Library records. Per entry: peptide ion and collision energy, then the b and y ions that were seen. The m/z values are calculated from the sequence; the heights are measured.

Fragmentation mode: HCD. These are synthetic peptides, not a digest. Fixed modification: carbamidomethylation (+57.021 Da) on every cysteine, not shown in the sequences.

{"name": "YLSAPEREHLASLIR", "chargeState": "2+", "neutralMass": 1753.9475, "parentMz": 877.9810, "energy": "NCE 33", "mz_values": [175.119, 277.155, 364.187, 547.825, 559.356, 598.807, 634.325, 660.873, 672.440, 677.841, 696.391, 809.499, 938.542, 946.463, 1580.843], "intensity_values": [100, 35, 21, 47, 19, 14, 23, 15, 11, 15, 15, 42, 26, 17, 29], "assignment": ["y1", "b2", "b3", "y9^2", "y5", "b10^2", "b11^2", "y11^2", "y6", "b12^2", "y12^2", "y7", "y8", "b8", "b14"]}

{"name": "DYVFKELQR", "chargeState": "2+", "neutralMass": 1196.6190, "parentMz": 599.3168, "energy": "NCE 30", "mz_values": [175.119, 279.098, 303.178, 337.203, 378.166, 410.737, 416.262, 460.272, 525.234, 541.803, 545.304, 673.399, 782.372, 820.468, 895.456, 919.536, 1023.515], "intensity_values": [9, 79, 5, 8, 29, 28, 14, 37, 2, 27, 39, 52, 3, 100, 1, 25, 1], "assignment": ["y1", "b2", "y2", "y5^2", "b3", "y6^2", "y3", "y7^2", "b4", "y8^2", "y4", "y5", "b6", "y6", "b7", "y7", "b8"]}

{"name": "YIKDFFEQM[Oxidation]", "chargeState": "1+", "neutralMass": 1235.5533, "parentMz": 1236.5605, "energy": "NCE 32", "mz_values": [166.053, 277.155, 294.112, 405.250, 423.154, 520.277, 570.223, 667.345, 814.413, 943.456, 960.413, 1071.515], "intensity_values": [20, 23, 33, 7, 8, 97, 19, 100, 59, 56, 41, 39], "assignment": ["y1", "b2", "y2", "b3", "y3", "b4", "y4", "b5", "b6", "b7", "y7", "b8"]}